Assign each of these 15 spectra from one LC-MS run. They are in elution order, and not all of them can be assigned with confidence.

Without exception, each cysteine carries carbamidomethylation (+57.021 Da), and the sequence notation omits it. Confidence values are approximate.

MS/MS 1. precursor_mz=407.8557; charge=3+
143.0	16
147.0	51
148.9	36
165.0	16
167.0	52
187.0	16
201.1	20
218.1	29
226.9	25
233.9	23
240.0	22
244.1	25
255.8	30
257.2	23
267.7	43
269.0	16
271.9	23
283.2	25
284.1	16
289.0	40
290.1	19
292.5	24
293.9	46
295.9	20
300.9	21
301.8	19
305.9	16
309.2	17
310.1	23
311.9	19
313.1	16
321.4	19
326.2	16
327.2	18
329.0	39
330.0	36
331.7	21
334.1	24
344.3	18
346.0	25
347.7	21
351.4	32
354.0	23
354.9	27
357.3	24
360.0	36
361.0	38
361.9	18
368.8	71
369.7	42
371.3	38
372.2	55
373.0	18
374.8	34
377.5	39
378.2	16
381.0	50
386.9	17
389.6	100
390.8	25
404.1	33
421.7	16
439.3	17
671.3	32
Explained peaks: none
Sequence: no peptide assigned

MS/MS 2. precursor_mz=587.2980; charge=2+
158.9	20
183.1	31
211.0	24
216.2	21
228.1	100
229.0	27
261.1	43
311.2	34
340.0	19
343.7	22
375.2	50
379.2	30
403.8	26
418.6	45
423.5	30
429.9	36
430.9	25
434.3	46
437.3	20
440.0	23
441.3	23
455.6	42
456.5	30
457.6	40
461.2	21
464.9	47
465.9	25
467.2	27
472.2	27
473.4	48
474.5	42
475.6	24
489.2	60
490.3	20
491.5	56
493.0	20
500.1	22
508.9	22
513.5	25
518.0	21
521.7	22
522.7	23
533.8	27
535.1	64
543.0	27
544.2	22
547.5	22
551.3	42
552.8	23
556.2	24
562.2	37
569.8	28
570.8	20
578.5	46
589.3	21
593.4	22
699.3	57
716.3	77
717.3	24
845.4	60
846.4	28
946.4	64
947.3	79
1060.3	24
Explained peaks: [(228.1, "b2"), (261.1, "y3"), (311.2, "b3-18"), (375.2, "y4"), (472.2, "y5-17"), (489.2, "y5"), (490.3, "y5 M+1"), (578.5, "p-18^2"), (716.3, "y7"), (717.3, "y7 M+1"), (845.4, "y8"), (846.4, "y8 M+1"), (946.4, "y9")]
Sequence: LNTEQVNNGGK
Confidence: good, 95%
Modified residues: none; Error: +2.5 ppm; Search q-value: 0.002; Protein match: Uncharacterized protein (HMPREF0389_00008, D6GR05); Position in protein: 164-174

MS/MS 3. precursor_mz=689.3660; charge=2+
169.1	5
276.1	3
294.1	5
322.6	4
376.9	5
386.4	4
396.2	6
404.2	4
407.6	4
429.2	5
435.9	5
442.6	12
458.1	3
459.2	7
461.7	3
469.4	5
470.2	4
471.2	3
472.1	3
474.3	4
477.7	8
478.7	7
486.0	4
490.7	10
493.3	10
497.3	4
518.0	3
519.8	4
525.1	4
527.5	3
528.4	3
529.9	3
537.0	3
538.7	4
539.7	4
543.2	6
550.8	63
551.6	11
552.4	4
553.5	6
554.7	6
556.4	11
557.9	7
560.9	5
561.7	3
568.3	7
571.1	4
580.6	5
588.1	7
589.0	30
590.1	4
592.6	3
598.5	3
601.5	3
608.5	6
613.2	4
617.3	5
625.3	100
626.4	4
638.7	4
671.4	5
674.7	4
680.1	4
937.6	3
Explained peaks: none
Sequence: unassigned

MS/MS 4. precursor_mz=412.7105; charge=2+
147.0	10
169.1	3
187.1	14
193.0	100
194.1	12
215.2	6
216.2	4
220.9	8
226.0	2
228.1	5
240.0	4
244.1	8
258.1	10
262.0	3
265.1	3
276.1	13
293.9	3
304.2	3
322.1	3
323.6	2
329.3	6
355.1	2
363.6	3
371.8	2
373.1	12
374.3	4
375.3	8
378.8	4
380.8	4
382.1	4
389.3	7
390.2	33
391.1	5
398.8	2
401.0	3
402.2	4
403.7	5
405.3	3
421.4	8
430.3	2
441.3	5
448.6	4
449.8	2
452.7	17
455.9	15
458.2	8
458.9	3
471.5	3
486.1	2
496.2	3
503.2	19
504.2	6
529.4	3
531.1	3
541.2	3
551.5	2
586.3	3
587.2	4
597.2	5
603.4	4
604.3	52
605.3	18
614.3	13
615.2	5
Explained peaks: [(147.0, "y1"), (193.0, "a2"), (220.9, "b2"), (258.1, "y2-18"), (276.1, "y2"), (304.2, "b3-18"), (322.1, "b3"), (373.1, "y3-17"), (375.3, "y6-18^2"), (390.2, "y3"), (391.1, "y3 M+1"), (503.2, "y4"), (504.2, "y4 M+1"), (586.3, "y5-18"), (604.3, "y5"), (605.3, "y5 M+1")]
Sequence: GYTLNEK
Confidence: fair, 80%

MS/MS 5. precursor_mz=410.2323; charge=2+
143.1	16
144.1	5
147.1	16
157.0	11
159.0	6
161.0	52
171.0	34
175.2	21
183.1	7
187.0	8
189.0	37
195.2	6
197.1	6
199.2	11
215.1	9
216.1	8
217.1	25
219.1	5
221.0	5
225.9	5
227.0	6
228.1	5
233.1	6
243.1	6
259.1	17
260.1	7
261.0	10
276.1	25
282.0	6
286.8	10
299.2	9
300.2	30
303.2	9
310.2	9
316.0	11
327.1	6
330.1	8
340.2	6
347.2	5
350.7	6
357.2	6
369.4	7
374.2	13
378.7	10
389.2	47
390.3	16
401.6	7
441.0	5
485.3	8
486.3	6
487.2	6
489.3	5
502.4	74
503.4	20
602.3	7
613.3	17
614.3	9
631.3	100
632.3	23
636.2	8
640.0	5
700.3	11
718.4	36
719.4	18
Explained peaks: [(157.0, "y1-18"), (161.0, "a2"), (171.0, "b2-18"), (175.2, "y1"), (189.0, "b2"), (259.1, "y2-17"), (276.1, "y2"), (300.2, "b3-18"), (389.2, "y3"), (390.3, "y3 M+1"), (485.3, "y4-17"), (502.4, "y4"), (503.4, "y4 M+1"), (613.3, "y5-18"), (631.3, "y5"), (632.3, "y5 M+1"), (700.3, "y6-18"), (718.4, "y6"), (719.4, "y6 M+1")]
Sequence: TSELITR
Confidence: good, 95%
Modified residues: none; Error: +0.3 ppm; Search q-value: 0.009; Protein match: ABC transporter, ATP-binding protein (HMPREF0389_01651, D6GU61); Position in protein: 10-16

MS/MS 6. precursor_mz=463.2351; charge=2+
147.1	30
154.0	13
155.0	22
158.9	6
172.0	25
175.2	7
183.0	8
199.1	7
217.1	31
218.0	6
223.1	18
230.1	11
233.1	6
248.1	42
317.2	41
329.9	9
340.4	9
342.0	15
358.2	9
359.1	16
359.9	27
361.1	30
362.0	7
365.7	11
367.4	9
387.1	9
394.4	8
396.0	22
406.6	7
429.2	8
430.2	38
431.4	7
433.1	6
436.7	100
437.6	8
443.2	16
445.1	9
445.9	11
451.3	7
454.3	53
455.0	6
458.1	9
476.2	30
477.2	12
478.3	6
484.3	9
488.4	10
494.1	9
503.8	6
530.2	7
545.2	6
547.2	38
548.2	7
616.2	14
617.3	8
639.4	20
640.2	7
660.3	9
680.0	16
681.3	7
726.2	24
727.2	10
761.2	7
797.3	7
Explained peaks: [(147.1, "y1"), (172.0, "a2"), (183.0, "b2-17"), (248.1, "y2"), (361.1, "y3"), (362.0, "y3 M+1"), (433.1, "b4-17"), (454.3, "p-18^2"), (476.2, "y4"), (477.2, "y4 M+1"), (547.2, "b5-18"), (639.4, "y5"), (640.2, "y5 M+1"), (660.3, "b6-18"), (726.2, "y6"), (727.2, "y6 M+1"), (761.2, "b7-18"), (797.3, "y7")]
Sequence: QASYDITK
Confidence: firm, 99%
Modified residues: none; Error: +0.4 ppm; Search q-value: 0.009; Protein match: Sugar-binding domain protein (HMPREF0389_00037, D6GR33); Position in protein: 163-170

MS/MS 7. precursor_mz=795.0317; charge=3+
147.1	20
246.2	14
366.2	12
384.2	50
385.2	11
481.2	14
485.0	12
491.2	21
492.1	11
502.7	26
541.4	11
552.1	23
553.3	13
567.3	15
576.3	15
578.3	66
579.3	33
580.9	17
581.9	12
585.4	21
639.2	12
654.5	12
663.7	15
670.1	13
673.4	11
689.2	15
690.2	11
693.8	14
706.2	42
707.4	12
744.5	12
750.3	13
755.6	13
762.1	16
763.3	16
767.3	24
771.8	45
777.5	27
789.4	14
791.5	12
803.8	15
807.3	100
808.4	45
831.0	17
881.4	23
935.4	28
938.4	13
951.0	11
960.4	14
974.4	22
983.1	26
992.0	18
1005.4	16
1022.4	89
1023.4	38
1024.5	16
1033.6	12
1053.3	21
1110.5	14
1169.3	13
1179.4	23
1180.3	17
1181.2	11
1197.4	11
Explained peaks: none
Sequence: no confident match

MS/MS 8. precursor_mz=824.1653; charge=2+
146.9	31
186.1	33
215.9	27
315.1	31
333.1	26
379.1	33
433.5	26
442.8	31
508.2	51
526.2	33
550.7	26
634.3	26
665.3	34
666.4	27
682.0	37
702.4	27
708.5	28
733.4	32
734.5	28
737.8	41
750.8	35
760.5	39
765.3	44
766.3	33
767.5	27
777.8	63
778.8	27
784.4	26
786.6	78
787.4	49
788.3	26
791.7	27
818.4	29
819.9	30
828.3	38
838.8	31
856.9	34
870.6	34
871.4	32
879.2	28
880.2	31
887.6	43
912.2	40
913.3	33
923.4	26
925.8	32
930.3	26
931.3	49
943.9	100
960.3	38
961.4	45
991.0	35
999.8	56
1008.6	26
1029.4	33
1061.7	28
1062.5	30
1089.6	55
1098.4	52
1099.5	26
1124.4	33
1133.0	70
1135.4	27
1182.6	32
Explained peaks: none
Sequence: none found

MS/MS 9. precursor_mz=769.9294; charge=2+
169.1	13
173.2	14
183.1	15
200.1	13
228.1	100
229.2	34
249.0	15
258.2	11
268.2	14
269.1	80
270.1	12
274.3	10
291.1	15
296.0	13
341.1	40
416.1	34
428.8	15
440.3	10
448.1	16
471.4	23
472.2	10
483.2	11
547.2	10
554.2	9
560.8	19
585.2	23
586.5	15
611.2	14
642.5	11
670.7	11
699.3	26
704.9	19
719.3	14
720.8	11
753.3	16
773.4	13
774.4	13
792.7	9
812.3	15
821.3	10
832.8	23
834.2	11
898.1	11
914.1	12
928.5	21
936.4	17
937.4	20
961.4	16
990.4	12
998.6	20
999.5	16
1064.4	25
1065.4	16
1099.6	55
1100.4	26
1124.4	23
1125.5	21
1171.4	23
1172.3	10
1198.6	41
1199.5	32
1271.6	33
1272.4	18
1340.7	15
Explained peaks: [(200.1, "a2"), (228.1, "b2"), (341.1, "b3"), (440.3, "b4"), (471.4, "y4"), (585.2, "y5"), (699.3, "y6"), (812.3, "y7"), (936.4, "b9-18"), (937.4, "b9-17"), (998.6, "y9"), (999.5, "y9 M+1"), (1099.6, "y10"), (1100.4, "y10 M+1"), (1198.6, "y11"), (1199.5, "y11 M+1")]
Sequence: INIVTADLNNPNIK
Confidence: good, 95%
Modified residues: none; Error: -1.4 ppm; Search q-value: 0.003; Protein match: Phosphodiester glycosidase domain-containing protein (HMPREF0389_01367, D6GTC9); Position in protein: 58-71

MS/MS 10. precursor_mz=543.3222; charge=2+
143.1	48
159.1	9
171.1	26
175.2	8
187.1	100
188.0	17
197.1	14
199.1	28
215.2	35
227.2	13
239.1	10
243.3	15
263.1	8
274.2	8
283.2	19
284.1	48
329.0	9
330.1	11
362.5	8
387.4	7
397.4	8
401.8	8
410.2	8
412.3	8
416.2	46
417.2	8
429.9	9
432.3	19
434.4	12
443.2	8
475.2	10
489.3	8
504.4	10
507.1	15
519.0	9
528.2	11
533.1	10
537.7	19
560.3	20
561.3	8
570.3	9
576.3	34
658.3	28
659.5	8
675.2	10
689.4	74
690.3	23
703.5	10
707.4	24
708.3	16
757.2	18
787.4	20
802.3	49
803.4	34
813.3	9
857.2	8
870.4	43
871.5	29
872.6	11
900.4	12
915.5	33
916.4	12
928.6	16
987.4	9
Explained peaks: [(143.1, "a2"), (171.1, "b2"), (284.1, "b3"), (397.4, "b4"), (401.8, "y7^2"), (416.2, "y4"), (417.2, "y4 M+1"), (576.3, "y5"), (689.4, "y6"), (690.3, "y6 M+1"), (802.3, "y7"), (915.5, "y8"), (916.4, "y8 M+1")]
Sequence: GILLLCPATK
Confidence: fair, 65%

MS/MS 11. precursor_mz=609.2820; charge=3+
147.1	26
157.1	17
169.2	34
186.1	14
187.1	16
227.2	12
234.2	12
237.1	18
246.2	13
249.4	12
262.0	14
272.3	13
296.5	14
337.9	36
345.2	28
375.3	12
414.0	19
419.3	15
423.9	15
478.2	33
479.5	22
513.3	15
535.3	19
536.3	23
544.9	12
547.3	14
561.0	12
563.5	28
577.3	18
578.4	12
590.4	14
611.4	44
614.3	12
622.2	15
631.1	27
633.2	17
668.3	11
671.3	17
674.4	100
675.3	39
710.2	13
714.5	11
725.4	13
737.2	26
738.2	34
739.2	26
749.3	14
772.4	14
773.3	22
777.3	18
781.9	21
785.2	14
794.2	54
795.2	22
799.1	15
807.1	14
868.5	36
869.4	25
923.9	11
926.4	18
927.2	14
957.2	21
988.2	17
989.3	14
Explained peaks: none
Sequence: no reliable match

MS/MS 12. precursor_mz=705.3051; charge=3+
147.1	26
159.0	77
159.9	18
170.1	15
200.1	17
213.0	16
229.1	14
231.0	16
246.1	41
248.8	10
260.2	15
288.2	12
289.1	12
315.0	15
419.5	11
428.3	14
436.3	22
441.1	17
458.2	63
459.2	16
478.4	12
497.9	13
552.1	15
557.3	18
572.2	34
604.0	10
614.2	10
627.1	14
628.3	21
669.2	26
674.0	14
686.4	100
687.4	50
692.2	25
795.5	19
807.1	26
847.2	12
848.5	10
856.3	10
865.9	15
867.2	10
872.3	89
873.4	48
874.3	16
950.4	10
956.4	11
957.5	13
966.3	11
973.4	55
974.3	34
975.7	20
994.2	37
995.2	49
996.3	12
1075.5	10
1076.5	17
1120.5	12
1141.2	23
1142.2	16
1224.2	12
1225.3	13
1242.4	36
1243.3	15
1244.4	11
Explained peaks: none
Sequence: no confident match

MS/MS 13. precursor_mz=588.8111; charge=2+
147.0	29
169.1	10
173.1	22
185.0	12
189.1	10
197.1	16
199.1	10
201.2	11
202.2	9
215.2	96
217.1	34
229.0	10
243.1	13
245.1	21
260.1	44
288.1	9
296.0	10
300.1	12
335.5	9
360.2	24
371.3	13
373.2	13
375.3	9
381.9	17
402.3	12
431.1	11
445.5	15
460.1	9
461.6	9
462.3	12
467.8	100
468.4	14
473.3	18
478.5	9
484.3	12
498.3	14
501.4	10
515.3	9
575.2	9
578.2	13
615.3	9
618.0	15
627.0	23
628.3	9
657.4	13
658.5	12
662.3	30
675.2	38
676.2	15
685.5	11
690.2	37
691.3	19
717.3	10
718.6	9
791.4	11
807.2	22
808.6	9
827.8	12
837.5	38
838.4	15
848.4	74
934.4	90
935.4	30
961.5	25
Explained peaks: [(147.0, "y1"), (215.2, "a2"), (243.1, "b2"), (260.1, "y2"), (288.1, "y5^2"), (375.3, "y3"), (462.3, "y4"), (467.8, "y8^2"), (575.2, "y5"), (690.2, "y6"), (691.3, "y6 M+1"), (837.5, "y7"), (838.4, "y7 M+1"), (934.4, "y8"), (935.4, "y8 M+1")]
Sequence: EIPFDISDIK
Confidence: firm, 99%
Modified residues: none; Error: +0.2 ppm; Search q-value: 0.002; Protein match: Amidohydrolase (HMPREF0389_00041, D6GR37); Position in protein: 73-82

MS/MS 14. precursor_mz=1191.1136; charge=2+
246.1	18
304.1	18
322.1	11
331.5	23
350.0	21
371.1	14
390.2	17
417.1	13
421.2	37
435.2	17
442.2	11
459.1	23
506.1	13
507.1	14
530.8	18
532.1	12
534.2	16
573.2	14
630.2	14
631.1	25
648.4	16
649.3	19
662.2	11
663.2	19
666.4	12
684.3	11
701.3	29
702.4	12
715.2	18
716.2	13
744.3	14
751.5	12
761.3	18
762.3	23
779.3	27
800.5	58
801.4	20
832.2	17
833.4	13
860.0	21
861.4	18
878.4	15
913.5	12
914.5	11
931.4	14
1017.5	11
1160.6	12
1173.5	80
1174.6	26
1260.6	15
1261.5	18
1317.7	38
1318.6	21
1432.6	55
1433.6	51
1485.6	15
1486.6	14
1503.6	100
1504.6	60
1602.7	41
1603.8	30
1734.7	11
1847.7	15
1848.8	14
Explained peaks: none
Sequence: unassigned

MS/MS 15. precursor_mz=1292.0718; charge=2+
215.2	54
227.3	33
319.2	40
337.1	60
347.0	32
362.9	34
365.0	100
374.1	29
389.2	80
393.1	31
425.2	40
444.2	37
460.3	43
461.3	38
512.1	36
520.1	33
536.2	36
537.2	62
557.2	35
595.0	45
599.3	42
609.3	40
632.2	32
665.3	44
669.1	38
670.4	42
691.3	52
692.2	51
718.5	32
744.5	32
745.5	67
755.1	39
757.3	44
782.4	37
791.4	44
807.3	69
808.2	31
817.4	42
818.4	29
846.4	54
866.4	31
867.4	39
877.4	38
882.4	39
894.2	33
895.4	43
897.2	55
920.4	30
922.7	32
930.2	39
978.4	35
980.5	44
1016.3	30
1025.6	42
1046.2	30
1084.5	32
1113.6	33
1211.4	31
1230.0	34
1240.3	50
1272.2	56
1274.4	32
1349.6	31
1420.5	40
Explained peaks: none
Sequence: no confident match

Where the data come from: organism=Filifactor alocis. Sample conditions: material: cells; medium: fastidious anaerobe agar; time: 3 days; extract: tryptic digest (PreOmics iST). Cleavage enzyme: trypsin. Precursors were fragmented using HCD; instrument: Orbitrap Fusion. Fragment tolerance: 0.5 m/z.